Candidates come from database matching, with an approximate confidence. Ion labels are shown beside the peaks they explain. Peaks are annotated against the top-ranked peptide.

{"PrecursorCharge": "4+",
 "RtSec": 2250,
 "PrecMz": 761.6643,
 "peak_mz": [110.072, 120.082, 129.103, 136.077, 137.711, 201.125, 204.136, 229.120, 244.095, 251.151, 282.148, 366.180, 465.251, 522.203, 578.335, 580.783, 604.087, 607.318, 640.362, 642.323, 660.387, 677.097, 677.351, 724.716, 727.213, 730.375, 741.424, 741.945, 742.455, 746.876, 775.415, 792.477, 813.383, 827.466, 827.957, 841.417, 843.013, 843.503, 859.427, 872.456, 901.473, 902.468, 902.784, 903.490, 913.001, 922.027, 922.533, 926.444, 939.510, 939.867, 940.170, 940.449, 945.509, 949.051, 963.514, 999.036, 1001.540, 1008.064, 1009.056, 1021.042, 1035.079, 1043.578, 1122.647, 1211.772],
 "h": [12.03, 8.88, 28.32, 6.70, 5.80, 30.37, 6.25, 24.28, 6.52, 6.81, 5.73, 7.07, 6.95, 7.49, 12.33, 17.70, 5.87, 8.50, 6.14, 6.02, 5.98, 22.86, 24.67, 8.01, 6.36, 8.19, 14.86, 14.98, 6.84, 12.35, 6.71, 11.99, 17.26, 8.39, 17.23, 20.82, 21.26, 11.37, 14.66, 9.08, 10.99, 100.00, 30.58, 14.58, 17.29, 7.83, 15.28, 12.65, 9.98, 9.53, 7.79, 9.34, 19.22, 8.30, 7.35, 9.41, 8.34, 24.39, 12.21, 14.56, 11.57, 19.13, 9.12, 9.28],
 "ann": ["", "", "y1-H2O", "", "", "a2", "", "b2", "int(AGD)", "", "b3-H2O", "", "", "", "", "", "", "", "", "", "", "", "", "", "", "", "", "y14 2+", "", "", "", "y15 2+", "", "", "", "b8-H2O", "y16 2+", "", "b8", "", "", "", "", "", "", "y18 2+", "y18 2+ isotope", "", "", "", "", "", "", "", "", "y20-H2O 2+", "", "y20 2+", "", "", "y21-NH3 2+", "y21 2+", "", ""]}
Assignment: EVATKTNDVAGDGTTTATVLAQAIIREGLK
Chance of being right: 90%
Modifications: none | Molecular formula: C129H223N37O47 | Monoisotopic mass: 3042.6197 Da | Precursor mass error: +2.8 ppm | Backbone bonds with an ion: 8 of 29 | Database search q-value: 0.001 | Protein: Chaperonin GroEL (groEL, A0A8S0XW11) | Position in protein: 75-104 | Species: Acididesulfobacillus acetoxydans | Order taken from the database: E1-V2, A3-D8, G11-D12, G13-T14, A17-K30

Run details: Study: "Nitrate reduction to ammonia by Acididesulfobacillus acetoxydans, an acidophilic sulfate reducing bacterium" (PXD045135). Sample organism: Acididesulfobacillus acetoxydans. Sample conditions: strain: DSM 29876; material: cells; medium: anoxic basal medium with glycerol and yeast extract; time: mid-exponential phase; treatment: nitrate as electron acceptor (20 mM nitrate). The sample was digested using trypsin. Fragmentation was carried out by HCD, with Orbitrap Exploris 480 as the instrument.